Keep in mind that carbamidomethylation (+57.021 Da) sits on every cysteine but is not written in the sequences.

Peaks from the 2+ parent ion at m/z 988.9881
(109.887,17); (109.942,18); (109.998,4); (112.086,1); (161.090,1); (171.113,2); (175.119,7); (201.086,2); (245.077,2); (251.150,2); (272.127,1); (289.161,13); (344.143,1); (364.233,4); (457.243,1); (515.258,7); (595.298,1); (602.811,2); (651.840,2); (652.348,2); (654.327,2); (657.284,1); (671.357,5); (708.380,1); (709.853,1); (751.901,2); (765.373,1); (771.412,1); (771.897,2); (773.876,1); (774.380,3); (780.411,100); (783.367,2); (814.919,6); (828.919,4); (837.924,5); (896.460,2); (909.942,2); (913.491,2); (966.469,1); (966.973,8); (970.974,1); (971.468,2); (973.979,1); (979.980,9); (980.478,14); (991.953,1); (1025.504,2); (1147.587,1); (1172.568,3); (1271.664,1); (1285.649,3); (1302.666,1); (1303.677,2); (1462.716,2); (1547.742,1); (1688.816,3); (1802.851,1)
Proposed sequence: TGGSN(deam)GSILFELERPENR
Confidence: 99%
Alternatives: n/a
PTMs: deamidation on N5 | Elemental formula: C83H133N25O31 | Precursor mass error: +0.9 ppm | Explained intensity: 70% | Bond coverage: 12 of 17 | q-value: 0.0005 | Precursor neutral mass: 1975.962 Da | Residues whose order the peaks leave open: T1-G2, G3-S4, F10-E11, L12-E13, P15-E16
Peak assignments:
immonium R-NH3 112.086
y1 175.119
y2 289.161
y4 515.258
y9^2 595.298
y10^2 651.840
y5-NH3 654.327
b8-H2O 657.284
y5 671.357
y11^2 708.380
y12^2 751.901
y13-H2O^2 771.412
y13-NH3^2 771.897
y13^2 780.411
y6-NH3 783.367
y14-H2O^2 828.919
y14^2 837.924
y7-NH3 896.460
y16^2 909.942
y7 913.491
prec-H2O^2 979.980
prec-NH3^2 980.478
y8-NH3 1025.504
y9-NH3 1172.568
y10-NH3 1285.649
y10 1302.666
y10 iso1 1303.677
b14 1462.716
b16 1688.816
b17 1802.851

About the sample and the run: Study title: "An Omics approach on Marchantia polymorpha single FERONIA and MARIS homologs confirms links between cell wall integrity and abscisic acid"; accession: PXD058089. The analysed material came from Marchantia polymorpha. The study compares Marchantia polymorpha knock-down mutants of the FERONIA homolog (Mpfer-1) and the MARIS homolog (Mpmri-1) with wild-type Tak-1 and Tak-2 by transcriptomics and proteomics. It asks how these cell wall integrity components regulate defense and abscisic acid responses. Experimental condition: run type: fraction series; material: thallus with rhizoids; pooled conditions: Tak-1, Tak-2, Mpfer-1, Mpmri-1; extract: strong cation exchange fractionation; fraction: SCX fraction 8. Digestion was done with trypsin. The spectra come from Q Exactive Plus, and fragmentation was by HCD.